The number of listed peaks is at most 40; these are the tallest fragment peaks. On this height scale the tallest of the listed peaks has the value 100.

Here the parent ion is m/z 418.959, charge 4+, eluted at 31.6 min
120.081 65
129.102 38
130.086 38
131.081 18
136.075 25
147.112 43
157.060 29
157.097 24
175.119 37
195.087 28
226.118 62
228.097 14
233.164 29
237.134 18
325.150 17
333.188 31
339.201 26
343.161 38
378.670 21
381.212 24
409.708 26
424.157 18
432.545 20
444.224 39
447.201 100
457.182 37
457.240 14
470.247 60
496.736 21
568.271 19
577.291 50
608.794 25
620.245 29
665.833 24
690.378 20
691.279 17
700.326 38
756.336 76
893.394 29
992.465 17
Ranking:
* PSSAPQIVHGNDHASR, secure
Elemental formula: C69H109N25O24
Calculated mass: 1671.8077 Da
Protein's organism: Mus musculus
Measured neutral mass: 1671.807 Da
Ion assignments:
a2	157.10
y1	175.12
int(HG)	195.09
int(PQ)	226.12
int(VH)	237.13
b4-18	325.15
y3	333.19
int(PQI)	339.20
b4	343.16
y7(2+)	378.67
int(HGND)	424.16
y12(3+)	444.22
y8(2+)	447.20
y4	470.25
y9(2+)	496.74
b6	568.27
y11-17(2+)	608.79
y12(2+)	665.83
y7	756.34
y8	893.39
y9	992.47

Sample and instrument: The specimen is from Mus musculus. Recorded for this sample: strain: Pkd1 flox/flox; Pax8rtTA; TetOCre; material: primary kidney cell culture; extract: anti-Anks3 immunoprecipitate, 75 kDa gel band. Proteins were subjected to digestion with trypsin. Data acquired on Q Exactive Plus.